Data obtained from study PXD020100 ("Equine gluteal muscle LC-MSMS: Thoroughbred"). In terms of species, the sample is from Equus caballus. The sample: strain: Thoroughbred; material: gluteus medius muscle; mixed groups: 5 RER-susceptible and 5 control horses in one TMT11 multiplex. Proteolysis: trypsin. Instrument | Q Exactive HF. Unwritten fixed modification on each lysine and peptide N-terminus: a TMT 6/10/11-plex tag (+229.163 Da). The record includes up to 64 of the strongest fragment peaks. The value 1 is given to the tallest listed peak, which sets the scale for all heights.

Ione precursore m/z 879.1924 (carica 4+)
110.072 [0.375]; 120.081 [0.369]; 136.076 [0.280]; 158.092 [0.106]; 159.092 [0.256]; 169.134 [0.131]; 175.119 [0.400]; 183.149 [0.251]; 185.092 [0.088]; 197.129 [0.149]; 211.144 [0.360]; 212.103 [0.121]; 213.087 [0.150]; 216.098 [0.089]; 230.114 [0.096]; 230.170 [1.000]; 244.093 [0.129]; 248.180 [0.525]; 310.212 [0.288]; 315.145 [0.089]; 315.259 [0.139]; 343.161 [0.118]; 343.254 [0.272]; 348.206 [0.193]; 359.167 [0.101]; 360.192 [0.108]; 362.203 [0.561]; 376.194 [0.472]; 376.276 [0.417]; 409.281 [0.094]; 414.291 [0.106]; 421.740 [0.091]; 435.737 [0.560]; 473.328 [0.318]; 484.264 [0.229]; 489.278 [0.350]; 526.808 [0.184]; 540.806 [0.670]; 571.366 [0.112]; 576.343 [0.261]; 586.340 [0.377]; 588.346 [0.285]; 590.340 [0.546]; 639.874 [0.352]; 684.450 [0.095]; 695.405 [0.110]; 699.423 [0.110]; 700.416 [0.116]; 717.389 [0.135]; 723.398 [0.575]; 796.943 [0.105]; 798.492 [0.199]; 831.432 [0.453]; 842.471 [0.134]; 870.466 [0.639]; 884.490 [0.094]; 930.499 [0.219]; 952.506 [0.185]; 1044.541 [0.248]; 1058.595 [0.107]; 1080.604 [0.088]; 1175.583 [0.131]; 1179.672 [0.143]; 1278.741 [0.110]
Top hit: LNEHFPLVVWQTGSGTQTNMNVNEVISNR (99%)
Theoretical neutral mass: 3512.7673 Da
Precursor error: -7.6 ppm
Matched intensity: 75%
Bond coverage: 18 of 28
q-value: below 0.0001
Explained peaks: imm H 110.072; imm F 120.081; y1-NH3 158.092; imm W 159.092; y1 175.119; internal-PL-CO 183.149; internal-PL 211.144; internal-QT-H2O 212.103; internal-TN 216.098; internal-QT 230.114; whole tag 230.170; internal-NE 244.093; internal-PLV 310.212; internal-WQ 315.145; a1 315.259; internal-VNE 343.161; b1 343.254; y3-NH3 359.167; b4++ 362.203; y3 376.194; internal-PLVV 409.281; b5++ 435.737; b6++ 484.264; y4 489.278; b7++ 540.806; b3 586.340; y5 588.346; b8++ 590.340; b9++ 639.874; a4 695.405; y6 717.389; b4 723.398; b11++ 796.943; y7 831.432; a5 842.471; b5 870.466; y8 930.499; y9 1044.541; b7 1080.604; y10 1175.583; b8 1179.672; b9 1278.741